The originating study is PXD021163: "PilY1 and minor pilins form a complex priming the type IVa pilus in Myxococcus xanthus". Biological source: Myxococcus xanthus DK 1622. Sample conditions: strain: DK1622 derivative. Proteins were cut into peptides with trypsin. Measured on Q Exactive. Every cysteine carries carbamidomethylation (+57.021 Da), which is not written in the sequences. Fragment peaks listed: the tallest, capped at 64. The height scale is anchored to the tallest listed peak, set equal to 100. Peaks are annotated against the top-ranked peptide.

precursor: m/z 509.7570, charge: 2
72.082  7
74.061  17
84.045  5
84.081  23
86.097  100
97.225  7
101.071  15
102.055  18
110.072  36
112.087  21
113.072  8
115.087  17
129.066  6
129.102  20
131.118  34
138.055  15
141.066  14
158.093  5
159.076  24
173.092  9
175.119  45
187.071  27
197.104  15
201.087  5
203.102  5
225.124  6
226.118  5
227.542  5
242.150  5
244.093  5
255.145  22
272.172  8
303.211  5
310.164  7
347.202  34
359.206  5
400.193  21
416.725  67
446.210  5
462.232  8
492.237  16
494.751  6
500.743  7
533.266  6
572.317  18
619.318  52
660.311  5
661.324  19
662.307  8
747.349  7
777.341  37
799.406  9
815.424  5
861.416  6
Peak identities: 84.045 -> imm(E-H2O); 102.055 -> imm(E); 112.087 -> imm(R-NH3); 158.093 -> y(1)-NH3; 159.076 -> a(2); 175.119 -> y(1); 187.071 -> b(2); 244.093 -> b(3); 255.145 -> y(2)-NH3; 272.172 -> y(2); 310.164 -> y(5)^2+; 359.206 -> y(3); 400.193 -> b(4); 416.725 -> y(7)^2+; 619.318 -> y(5); 660.311 -> b(6); 747.349 -> b(7); 815.424 -> y(7)-NH3
Top hit: GEGRPYSPR
Certainty: 99%
Cleavages seen: 6 of 8
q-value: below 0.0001
Protein: Pseudouridine synthase (rluB, Q1D5Q2)
Location: 626-634
Precursor neutral mass: 1017.499 Da